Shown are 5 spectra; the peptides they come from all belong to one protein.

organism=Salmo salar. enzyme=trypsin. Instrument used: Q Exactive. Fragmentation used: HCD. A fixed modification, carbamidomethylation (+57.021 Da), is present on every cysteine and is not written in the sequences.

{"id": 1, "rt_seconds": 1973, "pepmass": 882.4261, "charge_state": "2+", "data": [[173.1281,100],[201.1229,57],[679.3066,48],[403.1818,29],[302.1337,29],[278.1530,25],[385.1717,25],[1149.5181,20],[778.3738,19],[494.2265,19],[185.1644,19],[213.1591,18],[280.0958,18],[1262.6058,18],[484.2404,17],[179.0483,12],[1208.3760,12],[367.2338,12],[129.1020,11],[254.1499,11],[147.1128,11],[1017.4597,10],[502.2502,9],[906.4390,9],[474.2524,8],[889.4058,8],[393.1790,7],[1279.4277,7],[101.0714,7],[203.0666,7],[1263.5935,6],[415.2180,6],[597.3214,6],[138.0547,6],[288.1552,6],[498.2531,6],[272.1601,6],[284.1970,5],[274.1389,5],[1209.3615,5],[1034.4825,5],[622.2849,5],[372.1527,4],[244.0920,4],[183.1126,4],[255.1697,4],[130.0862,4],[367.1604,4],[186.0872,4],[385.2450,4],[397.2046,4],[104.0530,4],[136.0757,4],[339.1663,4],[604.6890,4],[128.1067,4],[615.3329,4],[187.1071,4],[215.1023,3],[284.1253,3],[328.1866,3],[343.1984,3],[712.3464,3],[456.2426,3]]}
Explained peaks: 147.1128 -> y1, 278.1530 -> y2, 393.1790 -> y3, 494.2265 -> y4, 622.2849 -> y5, 679.3066 -> y6, 778.3738 -> y7, 906.4390 -> y8, 1034.4825 -> y9, 1149.5181 -> y10, 1262.6058 -> y11, 201.1229 -> b2, 288.1552 -> b3, 403.1818 -> b4, 502.2502 -> b5, 615.3329 -> b6, 129.1020 -> y1-H2O, 130.0862 -> y1-NH3, 889.4058 -> y8-NH3, 1017.4597 -> y9-NH3, 183.1126 -> b2-H2O, 385.1717 -> b4-H2O, 484.2404 -> b5-H2O, 597.3214 -> b6-H2O, 712.3464 -> b7-H2O, 173.1281 -> a2, 474.2524 -> a5, 185.1644 -> int VL-CO, 186.0872 -> int GQ, 187.1071 -> int VS, 203.0666 -> int SD, 213.1591 -> int VL, 215.1023 -> int DV, 244.0920 -> int DQ, 284.1253 -> int VSD-H2O, 302.1337 -> int VSD, 328.1866 -> int DVL, 372.1527 -> int DQQ, 415.2180 -> int SDVL, 456.2426 -> int VLDQ, 101.0714 -> Q immonium, 104.0530 -> M immonium
Candidates:
#1 TVSDVLDQQVGQTDMK (firm, 99%)

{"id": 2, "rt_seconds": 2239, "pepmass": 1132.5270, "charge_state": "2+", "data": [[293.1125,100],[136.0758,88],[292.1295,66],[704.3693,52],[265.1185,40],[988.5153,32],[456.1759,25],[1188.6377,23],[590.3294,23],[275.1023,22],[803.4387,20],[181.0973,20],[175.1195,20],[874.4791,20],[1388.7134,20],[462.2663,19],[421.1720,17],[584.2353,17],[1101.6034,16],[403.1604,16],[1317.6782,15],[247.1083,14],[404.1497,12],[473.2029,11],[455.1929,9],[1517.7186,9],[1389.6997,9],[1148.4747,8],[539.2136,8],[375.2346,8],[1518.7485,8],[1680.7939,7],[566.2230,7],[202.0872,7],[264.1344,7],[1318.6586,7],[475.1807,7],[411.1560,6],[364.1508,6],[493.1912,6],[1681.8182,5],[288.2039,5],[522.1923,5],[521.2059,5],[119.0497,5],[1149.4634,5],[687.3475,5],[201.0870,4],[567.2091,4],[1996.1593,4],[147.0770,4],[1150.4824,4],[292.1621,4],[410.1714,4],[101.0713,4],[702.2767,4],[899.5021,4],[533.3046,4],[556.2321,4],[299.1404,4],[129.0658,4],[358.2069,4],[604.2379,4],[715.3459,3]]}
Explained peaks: 175.1195 -> y1, 288.2039 -> y2, 375.2346 -> y3, 462.2663 -> y4, 533.3046 -> y5, 590.3294 -> y6, 704.3693 -> y7, 803.4387 -> y8, 874.4791 -> y9, 988.5153 -> y10, 1101.6034 -> y11, 1188.6377 -> y12, 1317.6782 -> y13, 1388.7134 -> y14, 293.1125 -> b2, 456.1759 -> b3, 584.2353 -> b4, 358.2069 -> y3-NH3, 687.3475 -> y7-NH3, 275.1023 -> b2-H2O, 566.2230 -> b4-H2O, 567.2091 -> b4-NH3, 265.1185 -> a2, 129.0658 -> int GA, 201.0870 -> int EA, 264.1344 -> int YQ-CO, 292.1295 -> int YQ, 364.1508 -> int YEA, 403.1604 -> int EYQ-H2O, 421.1720 -> int EYQ, 455.1929 -> int YQY, 493.1912 -> int YEAE, 101.0713 -> Q immonium, 136.0758 -> Y immonium
Candidates:
#1 YEYQYEAESLNAVNGASSLR (firm, 99%)

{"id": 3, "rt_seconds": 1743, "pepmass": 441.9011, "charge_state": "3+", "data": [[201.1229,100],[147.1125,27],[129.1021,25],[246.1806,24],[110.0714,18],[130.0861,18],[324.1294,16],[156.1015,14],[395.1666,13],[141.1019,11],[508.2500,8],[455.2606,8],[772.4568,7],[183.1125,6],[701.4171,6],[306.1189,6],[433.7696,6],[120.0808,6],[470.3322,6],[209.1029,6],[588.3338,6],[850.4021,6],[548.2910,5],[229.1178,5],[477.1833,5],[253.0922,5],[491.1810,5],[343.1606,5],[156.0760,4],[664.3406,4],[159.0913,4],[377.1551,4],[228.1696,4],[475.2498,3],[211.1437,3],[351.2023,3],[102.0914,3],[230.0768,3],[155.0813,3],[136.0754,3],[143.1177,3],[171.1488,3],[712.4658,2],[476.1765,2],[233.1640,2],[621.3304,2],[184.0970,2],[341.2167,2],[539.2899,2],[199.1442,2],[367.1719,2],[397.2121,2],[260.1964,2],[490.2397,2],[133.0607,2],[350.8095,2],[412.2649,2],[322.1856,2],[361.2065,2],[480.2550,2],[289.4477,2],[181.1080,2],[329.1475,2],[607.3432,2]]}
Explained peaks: 147.1125 -> y1, 246.1806 -> y2, 361.2065 -> y3, 181.1080 -> y3++, 475.2498 -> y4, 588.3338 -> y5, 701.4171 -> y6, 772.4568 -> y7, 455.2606 -> y8++, 548.2910 -> y10++, 229.1178 -> b2, 129.1021 -> y1-H2O, 130.0861 -> y1-NH3, 228.1696 -> y2-H2O, 539.2899 -> y10-H2O++, 201.1229 -> a2, 209.1029 -> int HA, 230.0768 -> int ND, 253.0922 -> int DH, 322.1856 -> int HAI, 324.1294 -> int ADH, 329.1475 -> int NDV, 341.2167 -> int ILN, 343.1606 -> int LND, 395.1666 -> int ADHA, 110.0714 -> H immonium
Candidates:
#1 DIADHAILNDVK (firm, 99%)

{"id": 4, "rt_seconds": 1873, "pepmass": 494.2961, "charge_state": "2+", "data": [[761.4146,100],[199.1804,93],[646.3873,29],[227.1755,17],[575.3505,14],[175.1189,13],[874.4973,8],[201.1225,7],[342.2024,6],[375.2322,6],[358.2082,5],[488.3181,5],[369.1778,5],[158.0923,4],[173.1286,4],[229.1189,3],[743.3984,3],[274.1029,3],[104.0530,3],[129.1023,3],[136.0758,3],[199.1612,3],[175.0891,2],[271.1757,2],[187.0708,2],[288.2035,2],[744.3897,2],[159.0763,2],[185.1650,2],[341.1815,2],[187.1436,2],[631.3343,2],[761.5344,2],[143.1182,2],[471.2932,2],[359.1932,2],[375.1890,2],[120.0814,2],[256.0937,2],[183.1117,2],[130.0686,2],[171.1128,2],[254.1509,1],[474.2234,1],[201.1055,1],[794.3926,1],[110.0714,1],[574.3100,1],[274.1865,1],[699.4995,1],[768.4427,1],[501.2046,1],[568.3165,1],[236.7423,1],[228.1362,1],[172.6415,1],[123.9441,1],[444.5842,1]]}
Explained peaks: 175.1189 -> y1, 288.2035 -> y2, 375.2322 -> y3, 488.3181 -> y4, 575.3505 -> y5, 646.3873 -> y6, 761.4146 -> y7, 874.4973 -> y8, 227.1755 -> b2, 342.2024 -> b3, 158.0923 -> y1-NH3, 271.1757 -> y2-NH3, 358.2082 -> y3-NH3, 471.2932 -> y4-NH3, 743.3984 -> y7-H2O, 744.3897 -> y7-NH3, 199.1804 -> a2, 159.0763 -> int AS, 173.1286 -> int SI-CO, 183.1117 -> int SI-H2O, 187.0708 -> int DA, 201.1225 -> int SI, 229.1189 -> int ID, 256.0937 -> int DAS-H2O, 274.1029 -> int DAS, 359.1932 -> int ASIS
Candidates:
#1 LIDASISIR (firm, 99%)

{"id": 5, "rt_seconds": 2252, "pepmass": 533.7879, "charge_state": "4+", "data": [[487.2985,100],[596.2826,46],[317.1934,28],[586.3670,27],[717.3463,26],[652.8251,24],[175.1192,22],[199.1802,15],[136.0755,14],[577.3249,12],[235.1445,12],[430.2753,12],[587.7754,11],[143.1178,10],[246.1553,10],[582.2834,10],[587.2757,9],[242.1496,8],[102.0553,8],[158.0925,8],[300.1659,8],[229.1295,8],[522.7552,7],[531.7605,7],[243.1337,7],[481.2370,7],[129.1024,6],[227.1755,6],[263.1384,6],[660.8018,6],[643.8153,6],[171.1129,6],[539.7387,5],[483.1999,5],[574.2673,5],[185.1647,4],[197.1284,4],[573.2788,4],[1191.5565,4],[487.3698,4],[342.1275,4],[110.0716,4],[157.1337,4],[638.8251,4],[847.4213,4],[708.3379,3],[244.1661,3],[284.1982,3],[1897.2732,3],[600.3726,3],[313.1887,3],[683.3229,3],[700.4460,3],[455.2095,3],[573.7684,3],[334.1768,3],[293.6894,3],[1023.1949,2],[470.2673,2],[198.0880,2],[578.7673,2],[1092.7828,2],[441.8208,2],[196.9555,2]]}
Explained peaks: 175.1192 -> y1, 246.1553 -> y2, 317.1934 -> y3, 430.2753 -> y4, 487.2985 -> y5, 586.3670 -> y6, 293.6894 -> y6++, 227.1755 -> b2, 284.1982 -> b3, 847.4213 -> b8, 481.2370 -> b9++, 531.7605 -> b10++, 1191.5565 -> b11, 596.2826 -> b11++, 652.8251 -> b12++, 717.3463 -> b13++, 158.0925 -> y1-NH3, 229.1295 -> y2-NH3, 300.1659 -> y3-NH3, 470.2673 -> y5-NH3, 522.7552 -> b10-H2O++, 587.2757 -> b11-H2O++, 643.8153 -> b12-H2O++, 708.3379 -> b13-H2O++, 199.1802 -> a2, 143.1178 -> int LG-CO, 171.1129 -> int LG, 242.1496 -> int LGA, 243.1337 -> int EL, 313.1887 -> int GLAA, 102.0553 -> E immonium, 110.0716 -> H immonium, 587.7754 -> b11-H2O++ isotope
Candidates:
#1 LLGAHMSHNTELEIVGLAAR (firm, 99%)

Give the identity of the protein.
Apolipoprotein B-100 isoform X1 (apobb.1, A0A1S3M8X5).